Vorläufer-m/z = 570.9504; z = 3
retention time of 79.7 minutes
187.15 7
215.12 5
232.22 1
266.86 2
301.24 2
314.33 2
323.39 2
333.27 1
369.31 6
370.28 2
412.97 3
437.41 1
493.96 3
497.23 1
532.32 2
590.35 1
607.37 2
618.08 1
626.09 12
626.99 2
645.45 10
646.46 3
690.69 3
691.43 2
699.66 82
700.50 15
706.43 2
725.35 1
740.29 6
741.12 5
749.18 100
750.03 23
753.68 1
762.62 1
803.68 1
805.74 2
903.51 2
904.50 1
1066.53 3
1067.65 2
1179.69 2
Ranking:
* DVVFDRNGYLYHGR: 0.99
Modified residues: none | Explained intensity: 74% | Backbone bonds with an ion: 8 of 13 | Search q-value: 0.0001 | Organism: Bdellovibrio bacteriovorus | Order not shown by the fragments: D1-V2, D5-G8, G13-R14
What each peak is: 187.15 is a2, 232.22 is y2, 266.86 is y4²⁺, 314.33 is b3, 323.39 is y5²⁺, 369.31 is y3, 370.28 is y3 M+1, 532.32 is y4, 626.09 is y10²⁺, 645.45 is y5, 646.46 is y5 M+1, 699.66 is y11²⁺, 749.18 is y12²⁺, 903.51 is b8, 904.50 is b8 M+1, 1066.53 is b9, 1067.65 is b9 M+1, 1179.69 is b10

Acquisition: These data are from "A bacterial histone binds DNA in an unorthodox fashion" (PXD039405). Conditions of this sample: organism: Bdellovibrio bacteriovorus; material: cells; extract: sucrose gradient top fraction (soluble cytosolic proteins); method: LTQ Orbitrap Velos, CID, 120 min stepped gradient. For digestion, trypsin was used. Fragmentation was carried out by CID. Expect fragment mass errors of up to 0.5 m/z.